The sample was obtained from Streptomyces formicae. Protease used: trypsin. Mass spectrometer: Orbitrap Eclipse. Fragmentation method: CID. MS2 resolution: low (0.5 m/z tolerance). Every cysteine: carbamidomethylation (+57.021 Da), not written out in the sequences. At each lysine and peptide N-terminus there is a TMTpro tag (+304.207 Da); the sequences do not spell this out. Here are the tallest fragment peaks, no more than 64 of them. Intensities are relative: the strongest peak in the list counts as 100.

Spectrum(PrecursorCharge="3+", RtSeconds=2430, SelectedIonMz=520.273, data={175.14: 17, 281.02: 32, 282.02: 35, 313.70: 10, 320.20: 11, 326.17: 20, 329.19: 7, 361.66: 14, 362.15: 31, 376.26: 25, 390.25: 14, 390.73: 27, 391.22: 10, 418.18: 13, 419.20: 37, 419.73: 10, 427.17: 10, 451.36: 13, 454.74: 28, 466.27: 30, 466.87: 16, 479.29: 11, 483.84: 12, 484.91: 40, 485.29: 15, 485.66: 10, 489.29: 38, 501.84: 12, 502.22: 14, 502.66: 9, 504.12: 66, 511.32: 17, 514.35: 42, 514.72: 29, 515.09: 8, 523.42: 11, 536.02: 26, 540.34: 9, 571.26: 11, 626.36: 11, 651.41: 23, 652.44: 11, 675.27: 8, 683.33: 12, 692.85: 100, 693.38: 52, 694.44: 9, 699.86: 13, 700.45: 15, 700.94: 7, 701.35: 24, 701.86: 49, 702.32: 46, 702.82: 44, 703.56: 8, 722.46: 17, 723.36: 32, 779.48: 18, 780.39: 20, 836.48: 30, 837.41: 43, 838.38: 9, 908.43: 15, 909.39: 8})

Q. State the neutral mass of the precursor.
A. 1557.797 Da, where the mass equals 3 times (m/z − 1.00728).

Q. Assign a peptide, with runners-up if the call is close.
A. {"AFQAGGPHAQDR": 0.99}

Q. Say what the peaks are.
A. 175.14 is y1, 313.70 is y5(2+), 362.15 is y6(2+), 376.26 is b1, 390.73 is y7(2+), 418.18 is y3, 419.20 is y8(2+) or b6(2+), 454.74 is y9(2+), 489.29 is y4, 514.35 is precursor-18(3+), 523.42 is b2, 536.02 is b8(2+), 571.26 is b9(2+), 626.36 is y5 or b10-18(2+), 651.41 is b3, 652.44 is b3 iso1, 692.85 is b11(2+), 722.46 is b4, 723.36 is y6, 779.48 is b5, 780.39 is y7, 836.48 is b6, 837.41 is y8, 838.38 is y8 iso1, 908.43 is y9, 909.39 is y9 iso1

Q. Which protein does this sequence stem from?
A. Aldehyde dehydrogenase, PaaZ (KY5_4116c, A0A291QCD0), residues 150 to 161; number of other genes with the same peptide: 1.

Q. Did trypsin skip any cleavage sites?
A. No.

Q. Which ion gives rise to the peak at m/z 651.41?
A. Peak at m/z 651.41, assigned b3: the first 3 residues (AFQ), charge 1+.

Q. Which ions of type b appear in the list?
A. b1, b2, b3, b4, b5, b6, b8, b9 and b11.